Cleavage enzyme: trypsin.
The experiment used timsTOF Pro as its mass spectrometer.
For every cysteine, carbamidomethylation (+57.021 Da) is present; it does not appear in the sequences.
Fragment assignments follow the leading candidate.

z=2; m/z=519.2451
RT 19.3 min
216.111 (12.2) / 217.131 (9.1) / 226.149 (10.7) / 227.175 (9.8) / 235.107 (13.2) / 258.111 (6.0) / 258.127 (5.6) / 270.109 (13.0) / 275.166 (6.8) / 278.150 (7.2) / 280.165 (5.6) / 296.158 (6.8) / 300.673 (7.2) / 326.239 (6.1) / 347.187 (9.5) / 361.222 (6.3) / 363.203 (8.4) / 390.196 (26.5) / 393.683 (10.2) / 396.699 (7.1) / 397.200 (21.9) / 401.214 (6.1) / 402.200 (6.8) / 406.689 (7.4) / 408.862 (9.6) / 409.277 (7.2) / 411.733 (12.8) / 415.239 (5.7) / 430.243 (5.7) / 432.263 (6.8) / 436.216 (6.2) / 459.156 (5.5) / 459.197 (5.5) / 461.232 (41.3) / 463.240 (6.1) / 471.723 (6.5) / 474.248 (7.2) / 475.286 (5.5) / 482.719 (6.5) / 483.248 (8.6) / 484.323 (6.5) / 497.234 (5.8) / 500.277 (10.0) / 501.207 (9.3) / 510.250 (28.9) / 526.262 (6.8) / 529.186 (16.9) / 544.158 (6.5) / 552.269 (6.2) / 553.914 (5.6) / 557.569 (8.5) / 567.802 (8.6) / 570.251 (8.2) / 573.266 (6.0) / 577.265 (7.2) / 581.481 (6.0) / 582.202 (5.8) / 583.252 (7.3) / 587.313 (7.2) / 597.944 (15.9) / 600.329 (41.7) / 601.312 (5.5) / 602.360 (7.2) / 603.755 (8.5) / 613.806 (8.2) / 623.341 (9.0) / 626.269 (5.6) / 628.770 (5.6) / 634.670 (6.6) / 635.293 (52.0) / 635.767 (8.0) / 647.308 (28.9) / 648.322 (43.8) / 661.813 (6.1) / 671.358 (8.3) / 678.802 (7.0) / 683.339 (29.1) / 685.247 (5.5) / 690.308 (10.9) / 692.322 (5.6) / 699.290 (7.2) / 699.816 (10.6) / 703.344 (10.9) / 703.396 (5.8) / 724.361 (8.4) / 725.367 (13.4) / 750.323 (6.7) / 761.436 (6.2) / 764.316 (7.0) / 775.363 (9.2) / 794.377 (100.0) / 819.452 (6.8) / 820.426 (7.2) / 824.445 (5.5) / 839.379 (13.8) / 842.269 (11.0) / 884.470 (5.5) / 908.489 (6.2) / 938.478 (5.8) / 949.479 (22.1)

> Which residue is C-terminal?
Lysine, i.e. K.

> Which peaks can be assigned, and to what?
{"a2": 216.111, "y2": 275.166, "y3": 390.196, "y4": 461.232, "int. WADQ": 501.207, "y5": 647.308, "y6": 794.377}

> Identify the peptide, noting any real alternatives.
* GWFWADQK | near certain, 99%

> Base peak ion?
The peak at m/z 794.377 is assigned to y6, which represents the last 6 residues (FWADQK), charge 1+.

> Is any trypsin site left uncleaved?
None.

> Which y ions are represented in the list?
y2, y3, y4, y5 and y6.